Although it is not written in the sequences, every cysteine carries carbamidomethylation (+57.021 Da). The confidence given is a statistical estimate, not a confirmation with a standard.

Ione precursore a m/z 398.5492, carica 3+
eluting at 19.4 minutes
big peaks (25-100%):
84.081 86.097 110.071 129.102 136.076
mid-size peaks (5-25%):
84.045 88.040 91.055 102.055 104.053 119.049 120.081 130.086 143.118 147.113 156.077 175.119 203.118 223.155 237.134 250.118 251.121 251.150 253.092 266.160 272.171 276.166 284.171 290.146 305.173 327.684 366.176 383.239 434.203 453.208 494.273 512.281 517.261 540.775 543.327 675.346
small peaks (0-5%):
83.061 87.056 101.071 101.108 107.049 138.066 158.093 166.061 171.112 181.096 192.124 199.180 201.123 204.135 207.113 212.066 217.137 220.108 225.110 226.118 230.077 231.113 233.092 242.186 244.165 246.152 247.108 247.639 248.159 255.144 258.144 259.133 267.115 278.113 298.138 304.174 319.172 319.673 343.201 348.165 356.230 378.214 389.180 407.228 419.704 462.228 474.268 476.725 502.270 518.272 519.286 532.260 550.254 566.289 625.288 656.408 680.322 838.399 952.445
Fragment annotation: 84.045 (imm E-H2O), 84.081 (imm K-NH3), 86.097 (imm L/I), 87.056 (imm N), 101.108 (imm K), 102.055 (imm E), 110.071 (imm H), 129.102 (y1-H2O), 130.086 (y1-NH3), 136.076 (imm Y), 147.113 (y1), 192.124 (y3(2+)), 237.134 (int(VH)), 242.186 (b2), 247.639 (y4-H2O(2+)), 250.118 (int(NY-CO)), 266.160 (y2-H2O), 278.113 (int(NY)), 284.171 (y2), 348.165 (int(EVH-H2O)), 356.230 (b3), 366.176 (int(EVH)), 383.239 (y3), 419.704 (y6(2+)), 476.725 (y7(2+)), 494.273 (y4-H2O), 502.270 (b4-NH3), 512.281 (y4), 519.286 (b4), 532.260 (y8-NH3(2+)), 540.775 (y8(2+)), 675.346 (y5), 838.399 (y6), 952.445 (y7)
Best candidate: LKNYYEVHK (99%)
Chemical formula: C56H84N14O15
Monoisotopic mass: 1192.6241 Da
Error: +1.4 ppm
Explained intensity: 65%
Bonds covered: 8 of 8
Source protein: Protein regulator of cytokinesis 1 (PRC1, O43663)
Location: 341-349
Protein's organism: Homo sapiens
Measured neutral mass: 1192.626 Da
Order taken from the database: none

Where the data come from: Organism(s): Homo sapiens. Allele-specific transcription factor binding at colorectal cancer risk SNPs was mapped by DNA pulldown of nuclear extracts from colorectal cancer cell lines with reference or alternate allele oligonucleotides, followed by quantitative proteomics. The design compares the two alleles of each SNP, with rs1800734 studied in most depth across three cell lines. The peptides result from digestion with trypsin. The experiment used HCD for fragmentation.